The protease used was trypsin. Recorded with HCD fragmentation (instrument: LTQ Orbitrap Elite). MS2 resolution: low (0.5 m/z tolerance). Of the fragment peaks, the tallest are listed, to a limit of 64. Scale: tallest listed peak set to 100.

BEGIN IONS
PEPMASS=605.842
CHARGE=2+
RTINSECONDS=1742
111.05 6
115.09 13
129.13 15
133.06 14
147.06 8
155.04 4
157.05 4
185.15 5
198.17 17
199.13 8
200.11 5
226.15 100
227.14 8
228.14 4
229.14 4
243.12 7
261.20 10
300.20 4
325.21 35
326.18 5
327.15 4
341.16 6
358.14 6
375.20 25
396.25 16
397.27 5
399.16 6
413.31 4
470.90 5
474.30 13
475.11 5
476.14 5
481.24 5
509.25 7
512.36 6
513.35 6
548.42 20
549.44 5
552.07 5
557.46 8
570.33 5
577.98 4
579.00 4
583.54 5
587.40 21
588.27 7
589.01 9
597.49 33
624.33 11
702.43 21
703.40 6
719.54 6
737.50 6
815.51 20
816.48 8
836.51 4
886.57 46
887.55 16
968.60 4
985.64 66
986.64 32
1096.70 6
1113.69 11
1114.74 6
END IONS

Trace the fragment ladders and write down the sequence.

The precursor has m/z 605.842 and charge 2+, which gives a neutral mass of 1209.669 Da.

In the y series, reading runs from the C-terminus and begins at water plus a proton (19.018):
y1 147.06: +128.04 = K/Q
y2 261.20: +114.14 = N
y3 375.20: +114.00 = N
y4 474.30: +99.10 = V
y5 587.40: +113.10 = L/I
y6 702.43: +115.03 = D
y7 815.51: +113.08 = L/I
y8 886.57: +71.06 = A
y9 985.64: +99.07 = V
y10 1113.69: +128.05 = K/Q
Going from the last y ion to the whole peptide (MH+): 96.99 = P

Stepping through the b ions from the N-terminus, beginning from a proton (1.007):
b2 226.15: +225.14 = possibly K/Q + P
b3 325.21: +99.06 = V
b4 396.25: +71.04 = A
b5 509.25: +113.00 = L/I
b6 624.33: +115.08 = D
b7 737.50: +113.17 = L/I
b8 836.51: +99.01 = V
Taking water and the last b ion from MH+ leaves 356.16 = a gap that this step does not resolve

It matches PQVALDLVNNK, which is 1209.672 Da by calculation. Telling L from I or K from Q takes more than these masses.

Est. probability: 99%
Interpreted peaks: 129.13 = y1-H2O | 147.06 = y1 | 198.17 = a2 | 226.15 = b2 | 243.12 = y2-H2O | 261.20 = y2 | 325.21 = b3 | 358.14 = y3-NH3 | 375.20 = y3 | 396.25 = b4 | 397.27 = b4 13C | 474.30 = y4 | 475.11 = y4 13C | 509.25 = b5 | 548.42 = y10-H2O^2+ | 557.46 = y10^2+ | 570.33 = y5-NH3 | 587.40 = y5 | 588.27 = y5 13C | 624.33 = b6 | 702.43 = y6 | 703.40 = y6 13C | 719.54 = b7-H2O | 737.50 = b7 | 815.51 = y7 | 816.48 = y7 13C | 836.51 = b8 | 886.57 = y8 | 887.55 = y8 13C | 968.60 = y9-NH3 | 985.64 = y9 | 986.64 = y9 13C | 1096.70 = y10-NH3 | 1113.69 = y10 | 1114.74 = y10 13C